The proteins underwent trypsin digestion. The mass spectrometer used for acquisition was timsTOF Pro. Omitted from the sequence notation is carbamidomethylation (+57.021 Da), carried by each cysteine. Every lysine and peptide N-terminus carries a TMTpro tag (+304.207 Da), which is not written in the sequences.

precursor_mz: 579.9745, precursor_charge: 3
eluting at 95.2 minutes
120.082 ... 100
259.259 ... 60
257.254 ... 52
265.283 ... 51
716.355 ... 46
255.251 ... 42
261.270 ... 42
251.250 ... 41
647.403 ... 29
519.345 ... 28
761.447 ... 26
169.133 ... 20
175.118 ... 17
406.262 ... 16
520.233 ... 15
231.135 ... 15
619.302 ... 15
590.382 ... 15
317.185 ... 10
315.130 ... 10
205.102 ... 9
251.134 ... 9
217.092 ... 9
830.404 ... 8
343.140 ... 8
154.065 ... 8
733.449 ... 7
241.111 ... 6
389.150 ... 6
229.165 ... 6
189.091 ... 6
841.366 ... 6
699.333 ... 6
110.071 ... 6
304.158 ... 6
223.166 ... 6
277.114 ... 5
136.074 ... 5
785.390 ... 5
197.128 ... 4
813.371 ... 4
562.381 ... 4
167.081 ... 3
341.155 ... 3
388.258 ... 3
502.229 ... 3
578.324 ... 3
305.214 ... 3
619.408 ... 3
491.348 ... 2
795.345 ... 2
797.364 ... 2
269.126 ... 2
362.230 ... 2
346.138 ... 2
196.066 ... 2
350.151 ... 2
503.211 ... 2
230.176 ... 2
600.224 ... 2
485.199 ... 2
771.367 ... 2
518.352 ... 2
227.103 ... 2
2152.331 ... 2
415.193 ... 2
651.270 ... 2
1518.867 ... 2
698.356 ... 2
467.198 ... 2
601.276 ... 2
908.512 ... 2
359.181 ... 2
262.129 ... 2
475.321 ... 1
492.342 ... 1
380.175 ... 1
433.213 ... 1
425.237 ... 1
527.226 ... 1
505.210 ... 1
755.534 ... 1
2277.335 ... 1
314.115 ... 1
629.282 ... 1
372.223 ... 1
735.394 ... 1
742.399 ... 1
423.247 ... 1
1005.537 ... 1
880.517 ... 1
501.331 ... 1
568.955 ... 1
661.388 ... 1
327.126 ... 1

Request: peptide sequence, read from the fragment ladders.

Neutral precursor mass: 1736.902 Da, from m/z 579.9745 at charge 3+.

y ions in order from the C-terminus, measured from water plus a proton (19.018):
y1 175.118: +156.100 = R
y2 304.158: +129.040 = E
y4 520.233: +216.075 = a gap consistent with D + T, or E + S
y5 619.302: +99.069 = V
y6 716.355: +97.053 = P
y7 830.404: +114.049 = N
Step from the final y ion to the whole peptide (MH+): 907.50 = a gap that this step does not resolve

b fragments, read from the N-terminus, starting with one proton (1.007):
b1 406.262: +405.255 = T with the terminal +304.21
b2 519.345: +113.083 = L/I
b3 590.382: +71.037 = A
b4 647.403: +57.021 = G
b5 761.447: +114.044 = N
b6 908.512: +147.065 = F

Partial sequence: TLAGNFNPV(216.075 Da)ER. Mass does not tell L from I, so L stands for either.

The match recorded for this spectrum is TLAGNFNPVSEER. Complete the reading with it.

Gap 216.075 -> SE (216.075)
The whole peptide comes to 1736.902 Da, against 1736.902 measured.

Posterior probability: 99%
Annotated peaks: 120.082: immonium F, 175.118: y1, 304.158: y2, 305.214: whole tag, 406.262: b1, 415.193: y3-H2O, 491.348: a2, 501.331: b2-H2O, 502.229: y4-H2O, 503.211: y4-NH3, 519.345: b2, 520.233: y4, 562.381: a3, 590.382: b3, 601.276: y11-H2O^2, 619.302: y5, 619.408: a4, 647.403: b4, 699.333: y6-NH3, 716.355: y6, 733.449: a5, 761.447: b5, 813.371: y7-NH3, 830.404: y7, 880.517: a6, 908.512: b6, 1005.537: b7-NH3